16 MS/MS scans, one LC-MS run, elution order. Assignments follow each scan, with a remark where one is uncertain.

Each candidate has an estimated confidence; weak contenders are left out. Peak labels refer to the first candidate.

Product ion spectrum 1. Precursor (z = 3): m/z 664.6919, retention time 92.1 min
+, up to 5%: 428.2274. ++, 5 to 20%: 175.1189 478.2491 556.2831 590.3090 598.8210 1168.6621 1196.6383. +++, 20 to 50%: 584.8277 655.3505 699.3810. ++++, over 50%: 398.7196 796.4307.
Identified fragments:
175.1189 → y1 +R
699.3810 → y6
796.4307 → y7 +P
398.7196 → y7^2
428.2274 → b4
556.2831 → b5 +Q
655.3505 → b6 +V
478.2491 → b9^2 +KGD
1196.6383 → b11 +QL
598.8210 → b11^2
590.3090 → b11-NH3^2
Best candidate: GRVDQVKGDQLPPALQDR
Confidence in the match: 90%
Competing matches: none
Matched intensity: 89%
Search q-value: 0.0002
Organism: Pseudomonas putida

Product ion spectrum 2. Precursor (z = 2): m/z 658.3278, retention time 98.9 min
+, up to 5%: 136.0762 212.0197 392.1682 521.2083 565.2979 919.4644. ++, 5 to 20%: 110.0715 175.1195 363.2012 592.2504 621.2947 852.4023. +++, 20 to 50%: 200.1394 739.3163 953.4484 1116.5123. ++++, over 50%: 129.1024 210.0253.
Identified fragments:
175.1195 → y1 +R
392.1682 → y3 +GC(+57.02)
521.2083 → y4 +E
592.2504 → y5 +A
739.3163 → y6 +F
852.4023 → y7 +L
953.4484 → y8 +T
1116.5123 → y9 +Y
200.1394 → b2 +AK
363.2012 → b3 +Y
136.0762 → Y immonium
Best candidate: AKYTLFAEGC(+57.02)R
Confidence in the match: 99%
Competing matches: none
Matched intensity: 49%
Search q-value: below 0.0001
Organism: Pseudomonas putida

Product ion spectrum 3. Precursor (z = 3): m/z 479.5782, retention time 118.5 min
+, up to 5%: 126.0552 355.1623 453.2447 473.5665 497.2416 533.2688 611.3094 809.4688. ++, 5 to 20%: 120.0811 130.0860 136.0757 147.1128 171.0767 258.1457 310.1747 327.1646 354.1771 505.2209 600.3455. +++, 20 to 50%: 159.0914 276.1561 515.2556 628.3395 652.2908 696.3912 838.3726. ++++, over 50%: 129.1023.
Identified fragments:
147.1128 → y1 +K
276.1561 → y2 +E
505.2209 → y4 +ND
652.2908 → y5 +F
838.3726 → y6 +W
533.2688 → y8^2 +VK
611.3094 → y10^2 +GV
129.1023 → y1-H2O
130.0860 → y1-NH3
258.1457 → y2-H2O
354.1771 → b4-H2O
355.1623 → b4-NH3
453.2447 → b5-H2O
515.2556 → b9-NH3^2
473.5665 → prec-H2O^3
120.0811 → F immonium
159.0914 → W immonium
Best candidate: QSGVVKWFNDEK
Confidence in the match: 99%
Competing matches: none
Matched intensity: 68%
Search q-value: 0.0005
Organism: Pseudomonas putida

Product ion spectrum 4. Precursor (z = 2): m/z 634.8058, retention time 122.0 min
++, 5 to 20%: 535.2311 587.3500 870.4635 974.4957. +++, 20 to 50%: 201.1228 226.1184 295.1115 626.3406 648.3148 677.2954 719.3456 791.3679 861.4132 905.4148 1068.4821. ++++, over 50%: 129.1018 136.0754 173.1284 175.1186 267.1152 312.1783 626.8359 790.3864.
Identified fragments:
175.1186 → y1 +R
535.2311 → y4 +EAC(+57.02)
648.3148 → y5 +I
719.3456 → y6 +A
790.3864 → y7 +A
905.4148 → y8 +D
1068.4821 → y9 +Y
201.1228 → b2 +SL
173.1284 → a2
136.0754 → Y immonium
Best candidate: SLYDAAIEAC(+57.02)R
Confidence in the match: 90%
Competing matches: none
Matched intensity: 53%
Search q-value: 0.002
Organism: Pseudomonas putida

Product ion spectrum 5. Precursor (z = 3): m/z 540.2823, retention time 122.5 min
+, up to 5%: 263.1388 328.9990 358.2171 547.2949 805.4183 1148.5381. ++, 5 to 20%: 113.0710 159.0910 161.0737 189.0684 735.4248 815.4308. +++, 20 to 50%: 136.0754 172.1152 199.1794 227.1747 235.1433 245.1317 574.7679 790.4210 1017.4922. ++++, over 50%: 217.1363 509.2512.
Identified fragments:
805.4183 → y7
1017.4922 → y9 +PD
509.2512 → y9^2
1148.5381 → y10 +M
574.7679 → y10^2
245.1317 → b2 +MI
358.2171 → b3 +L
217.1363 → a2
199.1794 → int IL-CO
227.1747 → int IL
Best candidate: MILIMPDNSTAERK
Confidence in the match: 90%
Competing matches: none
Matched intensity: 64%
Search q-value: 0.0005
Organism: Pseudomonas putida

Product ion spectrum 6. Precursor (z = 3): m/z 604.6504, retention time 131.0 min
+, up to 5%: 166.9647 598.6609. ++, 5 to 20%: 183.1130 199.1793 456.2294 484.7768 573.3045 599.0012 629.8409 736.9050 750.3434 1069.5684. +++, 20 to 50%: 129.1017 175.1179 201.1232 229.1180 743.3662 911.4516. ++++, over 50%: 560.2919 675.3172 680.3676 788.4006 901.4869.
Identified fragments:
175.1179 → y1 +R
560.2919 → y4 +AQW
675.3172 → y5 +D
788.4006 → y6 +L
901.4869 → y7 +I
1069.5684 → y9 +PA
229.1180 → b2 +LD
743.3662 → b7
911.4516 → b9 +PA
456.2294 → b9^2
201.1232 → a2
Best candidate: LDSGKNQPAILDAQWR
Confidence in the match: 90%
Competing matches: none
Matched intensity: 67%
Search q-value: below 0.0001
Organism: Pseudomonas putida

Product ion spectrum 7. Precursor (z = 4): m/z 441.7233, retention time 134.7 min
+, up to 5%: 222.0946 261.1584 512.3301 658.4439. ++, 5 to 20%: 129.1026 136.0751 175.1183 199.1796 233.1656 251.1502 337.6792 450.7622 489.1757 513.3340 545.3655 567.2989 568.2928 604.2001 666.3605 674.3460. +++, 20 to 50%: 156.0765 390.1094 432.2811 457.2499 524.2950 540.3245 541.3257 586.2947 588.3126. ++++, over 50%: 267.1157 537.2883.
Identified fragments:
175.1183 → y1 +R
537.2883 → y4 +PHQ
674.3460 → y5 +H
337.6792 → y5^2
450.7622 → y7^2 +IL
524.2950 → y8^2 +F
390.1094 → b3 +C(+57.02)DN
489.1757 → b4 +V
604.2001 → b5 +D
Best candidate: C(+57.02)DNVDIFILHPHQR
Confidence in the match: 99%
Competing matches: none
Matched intensity: 35%
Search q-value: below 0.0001
Organism: Pseudomonas putida

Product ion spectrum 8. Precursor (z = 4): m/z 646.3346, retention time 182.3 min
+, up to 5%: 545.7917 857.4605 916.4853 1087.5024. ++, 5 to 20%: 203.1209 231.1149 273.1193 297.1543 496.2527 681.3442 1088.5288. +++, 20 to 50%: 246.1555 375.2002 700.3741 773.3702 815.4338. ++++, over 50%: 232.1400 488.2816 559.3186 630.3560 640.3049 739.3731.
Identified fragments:
246.1555 → y2 +AR
375.2002 → y3 +E
488.2816 → y4 +L
559.3186 → y5 +A
630.3560 → y6 +A
815.4338 → y9 +GGA
1088.5288 → y12 +DSA
273.1193 → b3 +GNT
640.3049 → b7
297.1543 → int PAQ
Best candidate: GNTPAQAAAAATLDKLDSAGGAAALEAR
Confidence in the match: 90%
Competing matches: none
Matched intensity: 66%
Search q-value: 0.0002
Organism: Pseudomonas putida

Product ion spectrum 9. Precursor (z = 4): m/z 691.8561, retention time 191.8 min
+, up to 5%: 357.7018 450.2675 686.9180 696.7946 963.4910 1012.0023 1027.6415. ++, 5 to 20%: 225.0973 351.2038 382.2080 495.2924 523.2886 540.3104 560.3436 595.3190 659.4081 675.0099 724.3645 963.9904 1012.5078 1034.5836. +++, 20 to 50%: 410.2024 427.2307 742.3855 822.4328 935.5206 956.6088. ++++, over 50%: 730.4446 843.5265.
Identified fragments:
351.2038 → y3 +GFK
450.2675 → y4 +V
822.4328 → y8
935.5206 → y9 +I
1034.5836 → y10 +V
686.9180 → y13^2 +PIK
963.4910 → y17^2
1012.0023 → y18^2 +P
675.0099 → y18^3
225.0973 → b2 +SH
595.3190 → b5 +KIE
742.3855 → b6 +F
696.7946 → b11^2
963.9904 → y17^2 M+1
Best candidate: SHKIEFPC(+57.02)DDYPIKVIGDTVVGFK
Confidence in the match: 90%
Competing matches: none
Matched intensity: 34%
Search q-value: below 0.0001
Organism: Pseudomonas putida

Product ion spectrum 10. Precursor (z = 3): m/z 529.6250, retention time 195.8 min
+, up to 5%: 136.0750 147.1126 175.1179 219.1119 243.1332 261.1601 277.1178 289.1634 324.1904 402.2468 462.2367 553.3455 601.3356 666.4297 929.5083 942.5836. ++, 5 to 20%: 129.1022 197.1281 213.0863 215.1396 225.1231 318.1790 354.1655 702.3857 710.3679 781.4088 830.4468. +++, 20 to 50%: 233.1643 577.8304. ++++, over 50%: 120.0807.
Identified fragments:
147.1126 → y1 +K
553.3455 → y5
666.4297 → y6 +L
942.5836 → y8 +YL
577.8304 → y10^2 +PD
261.1601 → b2 +LF
318.1790 → b3 +G
129.1022 → y1-H2O
233.1643 → a2
213.0863 → int DP
120.0807 → F immonium
136.0750 → Y immonium
Best candidate: LFGDPDYLLHVVAK
Confidence in the match: 99%
Competing matches: none
Matched intensity: 67%
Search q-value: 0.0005
Organism: Pseudomonas putida

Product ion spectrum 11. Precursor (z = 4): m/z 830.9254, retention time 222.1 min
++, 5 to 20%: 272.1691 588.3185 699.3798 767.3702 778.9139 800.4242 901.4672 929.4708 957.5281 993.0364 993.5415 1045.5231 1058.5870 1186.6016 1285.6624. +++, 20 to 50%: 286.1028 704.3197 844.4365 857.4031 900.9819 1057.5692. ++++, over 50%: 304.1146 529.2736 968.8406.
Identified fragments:
529.2736 → y4
699.3798 → y6 +GI
800.4242 → y7 +T
929.4708 → y8 +E
1057.5692 → y9 +K
1186.6016 → y10 +E
1285.6624 → y11 +V
778.9139 → y14^2 +ASL
844.4365 → y15^2 +M
900.9819 → y16^2 +I
957.5281 → y17^2 +L
993.0364 → y18^2 +A
968.8406 → y25^3
304.1146 → b3 +STD
704.3197 → b12^2
286.1028 → b3-H2O
993.5415 → y18^2 M+1
Best candidate: STDLPYRDPYQALIMASLVEKETGIPQER
Confidence in the match: 99%
Competing matches: none
Matched intensity: 83%
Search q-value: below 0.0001
Organism: Pseudomonas putida

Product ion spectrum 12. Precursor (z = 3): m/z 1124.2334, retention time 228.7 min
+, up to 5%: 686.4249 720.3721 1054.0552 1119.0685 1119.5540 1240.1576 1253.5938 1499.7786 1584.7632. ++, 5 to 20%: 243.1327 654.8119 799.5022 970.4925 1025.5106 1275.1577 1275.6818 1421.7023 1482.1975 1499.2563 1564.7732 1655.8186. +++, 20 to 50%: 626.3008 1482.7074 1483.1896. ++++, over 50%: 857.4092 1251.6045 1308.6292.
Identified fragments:
720.3721 → y7
1025.5106 → y10 +GTF
1251.6045 → y12 +PE
626.3008 → y12^2
1308.6292 → y13 +G
654.8119 → y13^2
1421.7023 → y14 +L
1584.7632 → y15 +Y
1655.8186 → y16 +A
1054.0552 → y20^2
1275.1577 → y24^2
243.1327 → b2 +EI
686.4249 → int PLKIAY
Best candidate: EIMSSC(+57.02)LALEEPLKIAYLGPEGTFTQAAAMK with an M+1 precursor
Confidence in the match: 75%
Competing matches: EIM(+15.99)SSC(+57.02)LALEQPLKVAYLGPEGTFTQAAAMK - 15%
Another sequence also explains some of the peaks.

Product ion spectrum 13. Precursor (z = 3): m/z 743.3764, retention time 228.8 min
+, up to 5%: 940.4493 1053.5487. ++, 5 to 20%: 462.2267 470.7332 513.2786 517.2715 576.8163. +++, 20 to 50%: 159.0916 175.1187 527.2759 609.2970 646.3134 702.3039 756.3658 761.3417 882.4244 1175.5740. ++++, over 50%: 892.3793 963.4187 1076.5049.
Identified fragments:
175.1187 → y1 +R
517.2715 → y4 +LND
646.3134 → y5 +E
761.3417 → y6 +D
892.3793 → y7 +M
963.4187 → y8 +A
1076.5049 → y9 +L
1175.5740 → y10 +V
940.4493 → b9
470.7332 → b9^2
1053.5487 → b10 +L
527.2759 → b10^2
576.8163 → b11^2 +V
609.2970 → b6-NH3
462.2267 → b9-NH3^2
159.0916 → W immonium
Best candidate: QGKNPTWAGLVLAMDELNDR
Confidence in the match: 90%
Competing matches: none
Matched intensity: 84%
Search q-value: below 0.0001
Organism: Pseudomonas putida

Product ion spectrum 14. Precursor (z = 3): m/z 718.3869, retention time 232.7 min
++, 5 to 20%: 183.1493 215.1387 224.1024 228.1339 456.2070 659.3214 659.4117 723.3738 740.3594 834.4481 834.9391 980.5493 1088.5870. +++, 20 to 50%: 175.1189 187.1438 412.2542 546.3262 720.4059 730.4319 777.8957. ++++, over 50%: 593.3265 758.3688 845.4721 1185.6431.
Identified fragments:
546.3262 → y5
659.4117 → y6 +I
845.4721 → y8 +DA
1088.5870 → y11 +GSV
1185.6431 → y12 +P
593.3265 → y12^2
215.1387 → b2 +TL
758.3688 → b6
740.3594 → b6-H2O
187.1438 → a2
456.2070 → int PGSVD
Best candidate: TLEEWVPIPGSVDAIAQLSK
Confidence in the match: 90%
Competing matches: none
Matched intensity: 66%
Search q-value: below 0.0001
Organism: Pseudomonas putida

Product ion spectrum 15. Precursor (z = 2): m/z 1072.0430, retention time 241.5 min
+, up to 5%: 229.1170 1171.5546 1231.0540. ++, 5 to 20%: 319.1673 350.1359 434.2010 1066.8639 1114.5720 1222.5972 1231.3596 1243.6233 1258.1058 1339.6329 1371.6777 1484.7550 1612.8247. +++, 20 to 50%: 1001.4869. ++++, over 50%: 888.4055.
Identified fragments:
319.1673 → y3 +GSR
434.2010 → y4 +D
888.4055 → y8
1001.4869 → y9 +L
1114.5720 → y10 +L
1243.6233 → y11 +E
1371.6777 → y12 +Q
1484.7550 → y13 +L
1612.8247 → y15 +GA
229.1170 → int LD
Best candidate: VLSAC(+57.02)GALQELLPELDDGSR
Confidence in the match: 90%
Competing matches: none
Matched intensity: 77%
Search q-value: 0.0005
Organism: Pseudomonas putida

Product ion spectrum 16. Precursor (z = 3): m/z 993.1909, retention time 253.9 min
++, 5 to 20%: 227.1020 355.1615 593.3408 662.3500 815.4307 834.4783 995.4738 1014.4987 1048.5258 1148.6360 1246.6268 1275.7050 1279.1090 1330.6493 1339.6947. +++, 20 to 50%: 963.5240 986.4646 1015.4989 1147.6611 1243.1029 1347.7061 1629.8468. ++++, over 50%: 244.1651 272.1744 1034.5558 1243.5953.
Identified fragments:
593.3408 → y4
834.4783 → y6 +LQ
963.5240 → y7 +E
1034.5558 → y8 +A
1147.6611 → y9 +L
1275.7050 → y10 +Q
1629.8468 → y13 +PEQ
815.4307 → y13^2
1246.6268 → b11
1347.7061 → b12 +T
1014.4987 → b9-H2O
1015.4989 → b9-NH3
1330.6493 → b12-NH3
272.1744 → a2
227.1020 → int PE
355.1615 → int PEQ
Best candidate: WIGSEFKPSTLTPEQQLAELQWFIK with an M+1 precursor
Confidence in the match: 90%
Competing matches: none
Matched intensity: 61%

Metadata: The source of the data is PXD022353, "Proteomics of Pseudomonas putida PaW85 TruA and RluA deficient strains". The sample comes from Pseudomonas putida KT2440. The sample: strain: PaW85 (KT2440 isogenic); material: whole cells; genotype: wild type; medium: M9 glucose + casamino acids; time: mid-log phase. The proteins had been digested by trypsin. The spectra were recorded on LTQ Orbitrap XL.